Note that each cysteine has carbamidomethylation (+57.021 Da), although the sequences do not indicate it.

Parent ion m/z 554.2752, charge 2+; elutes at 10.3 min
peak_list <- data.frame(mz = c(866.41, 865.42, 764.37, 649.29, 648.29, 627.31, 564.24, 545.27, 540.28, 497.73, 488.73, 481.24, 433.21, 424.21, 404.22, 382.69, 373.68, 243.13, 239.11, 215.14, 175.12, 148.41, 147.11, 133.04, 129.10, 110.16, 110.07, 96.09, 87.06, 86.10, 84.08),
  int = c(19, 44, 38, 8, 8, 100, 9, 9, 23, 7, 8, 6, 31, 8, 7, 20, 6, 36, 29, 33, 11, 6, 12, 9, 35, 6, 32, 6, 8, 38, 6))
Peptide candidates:
1. IQ[Deamidated]THSTTYR [99%]
Theoretical neutral mass: 1106.5356 Da
Mass error: +0.2 ppm
Backbone bonds with an ion: 6 of 8
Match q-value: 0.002
Taxon: Homo sapiens
Identified fragments: immonium L/I = 86.10; immonium H = 110.07; y1+ = 175.12; a2+ = 215.14; TH internal = 239.11; b2+ = 243.13; y6-H2O++ = 373.68; y6++ = 382.69; y7-H2O++ = 424.21; y7++ = 433.21; b4+ = 481.24; y8-H2O++ = 488.73; y8++ = 497.73; y4+ = 540.28; prec-H2O++ = 545.27; y5+ = 627.31; y6+ = 764.37; y7+ = 865.42

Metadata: The biological source of the sample is Homo sapiens. Sample conditions: material: depleted plasma; treatment: adalimumab; clinical group: axial spondyloarthritis, non-responder. The peptides result from digestion with trypsin. Spectra from Q Exactive HF.